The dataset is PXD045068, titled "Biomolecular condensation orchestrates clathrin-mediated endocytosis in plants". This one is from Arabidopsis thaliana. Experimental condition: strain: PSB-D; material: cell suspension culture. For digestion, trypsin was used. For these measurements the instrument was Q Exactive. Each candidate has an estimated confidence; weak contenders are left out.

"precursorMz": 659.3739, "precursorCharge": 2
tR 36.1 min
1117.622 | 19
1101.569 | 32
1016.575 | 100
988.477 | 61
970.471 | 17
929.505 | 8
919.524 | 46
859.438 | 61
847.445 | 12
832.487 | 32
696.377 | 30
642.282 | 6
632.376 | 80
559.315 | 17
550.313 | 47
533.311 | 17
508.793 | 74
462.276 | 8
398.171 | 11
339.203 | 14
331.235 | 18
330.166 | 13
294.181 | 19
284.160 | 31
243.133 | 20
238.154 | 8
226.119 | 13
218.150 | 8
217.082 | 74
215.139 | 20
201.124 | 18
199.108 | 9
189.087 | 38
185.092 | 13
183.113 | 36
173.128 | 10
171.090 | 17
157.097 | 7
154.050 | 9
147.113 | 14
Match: VTTPSSLPQIFK [99%]
Modifications: none | Chemical formula: C61H100N14O18 | Calculated monoisotopic mass: 1316.7340 Da | Share of listed intensity explained: 55% | Bonds covered: 7 of 11 | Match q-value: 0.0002 | Measured neutral mass: 1316.733 Da
Identified fragments:
147.113: y1
294.181: y2
632.376: y5
832.487: y7
919.524: y8
1016.575: y9
508.793: y9++
1117.622: y10
559.315: y10++
201.124: b2
550.313: y10-H2O++
183.113: b2-H2O
284.160: b3-H2O
173.128: a2
157.097: internal PS-CO
185.092: internal PS
199.108: internal TP
226.119: internal PQ
339.203: internal LPQ
Looks chimeric with: SEIEYYAMLAK, charge 2, m/z 659.32; its peaks: b2 217.082, y2 218.150, b3 330.166, y3 331.235, y4 462.276, y5 533.311, y6 696.377, y7 859.438, y8 988.477, y9 1101.569